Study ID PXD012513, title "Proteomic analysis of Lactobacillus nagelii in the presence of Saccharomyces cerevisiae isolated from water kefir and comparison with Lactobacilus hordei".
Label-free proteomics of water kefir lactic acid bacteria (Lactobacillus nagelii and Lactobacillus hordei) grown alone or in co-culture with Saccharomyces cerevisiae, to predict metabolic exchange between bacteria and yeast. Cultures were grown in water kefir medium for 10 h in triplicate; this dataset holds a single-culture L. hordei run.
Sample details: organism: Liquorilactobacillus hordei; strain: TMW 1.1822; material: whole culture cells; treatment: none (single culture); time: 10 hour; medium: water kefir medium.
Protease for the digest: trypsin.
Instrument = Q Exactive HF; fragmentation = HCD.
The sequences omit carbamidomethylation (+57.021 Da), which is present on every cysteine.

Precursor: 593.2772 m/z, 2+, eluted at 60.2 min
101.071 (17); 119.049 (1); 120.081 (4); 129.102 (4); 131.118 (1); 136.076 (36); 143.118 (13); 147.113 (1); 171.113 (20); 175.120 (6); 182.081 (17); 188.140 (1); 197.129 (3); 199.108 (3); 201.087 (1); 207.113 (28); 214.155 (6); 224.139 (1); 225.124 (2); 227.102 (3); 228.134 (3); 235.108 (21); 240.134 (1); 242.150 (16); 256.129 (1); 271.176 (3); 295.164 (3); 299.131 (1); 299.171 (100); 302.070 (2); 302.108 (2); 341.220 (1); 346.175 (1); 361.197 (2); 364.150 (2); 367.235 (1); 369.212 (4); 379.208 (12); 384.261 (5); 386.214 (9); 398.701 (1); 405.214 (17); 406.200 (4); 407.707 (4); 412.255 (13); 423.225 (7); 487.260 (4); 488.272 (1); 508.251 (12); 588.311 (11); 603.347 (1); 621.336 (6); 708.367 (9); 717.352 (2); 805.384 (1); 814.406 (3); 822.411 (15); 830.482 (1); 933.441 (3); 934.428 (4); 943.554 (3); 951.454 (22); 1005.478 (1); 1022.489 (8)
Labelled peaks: 175.120 = y1 +R, 379.208 = y3 +GF, 508.251 = y4 +E, 621.336 = y5 +L, 708.367 = y6 +S, 822.411 = y7 +N, 951.454 = y8 +E, 1022.489 = y9 +A, 235.108 = b2 +YA, 364.150 = b3 +E, 361.197 = y3-H2O, 346.175 = y6-NH3^2, 805.384 = y7-NH3, 933.441 = y8-H2O, 934.428 = y8-NH3, 207.113 = a2, 120.081 = imm. F, 136.076 = imm. Y
Candidate: YAENSLEGFR
Posterior probability: 99%
Chemical formula: C52H76N14O18; Calculated mass: 1184.5462 Da; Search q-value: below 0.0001; Protein's organism: Liquorilactobacillus hordei; Precursor neutral mass: 1184.540 Da
Likely also present: EKVGVMFGNPETTPGGR (3+, m/z 592.63): 386.214 = y4, 487.260 = y5, 588.311 = y6, 717.352 = y7, 814.406 = y8